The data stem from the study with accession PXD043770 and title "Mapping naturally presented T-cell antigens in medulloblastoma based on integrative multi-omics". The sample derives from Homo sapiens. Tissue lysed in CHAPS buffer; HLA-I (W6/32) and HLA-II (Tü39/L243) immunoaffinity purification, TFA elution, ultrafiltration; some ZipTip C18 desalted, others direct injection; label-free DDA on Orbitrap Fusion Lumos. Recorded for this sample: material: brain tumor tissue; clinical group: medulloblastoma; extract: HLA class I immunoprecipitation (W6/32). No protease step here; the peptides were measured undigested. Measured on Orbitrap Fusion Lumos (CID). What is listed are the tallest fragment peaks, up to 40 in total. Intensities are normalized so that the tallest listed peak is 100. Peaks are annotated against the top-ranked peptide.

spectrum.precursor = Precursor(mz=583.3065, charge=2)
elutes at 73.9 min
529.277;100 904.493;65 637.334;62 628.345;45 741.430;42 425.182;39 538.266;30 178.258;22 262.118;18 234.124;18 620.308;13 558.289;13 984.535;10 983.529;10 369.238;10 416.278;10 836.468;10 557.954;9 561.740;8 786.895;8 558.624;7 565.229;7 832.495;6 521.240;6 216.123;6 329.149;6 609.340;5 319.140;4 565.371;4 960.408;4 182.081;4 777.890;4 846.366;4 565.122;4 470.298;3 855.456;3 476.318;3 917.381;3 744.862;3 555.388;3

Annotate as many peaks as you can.
ion	m/z
y1	182.081
y2	319.140
y4	529.277
y5	628.345
y6	741.430
y7	904.493
b2	262.118
b3	425.182
b4	538.266
b5	637.334
b8	984.535
b4-NH3	521.240
b5-NH3	620.308
a2	234.124
a5	609.340

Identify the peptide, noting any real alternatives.
NFYLVPLHY, 99%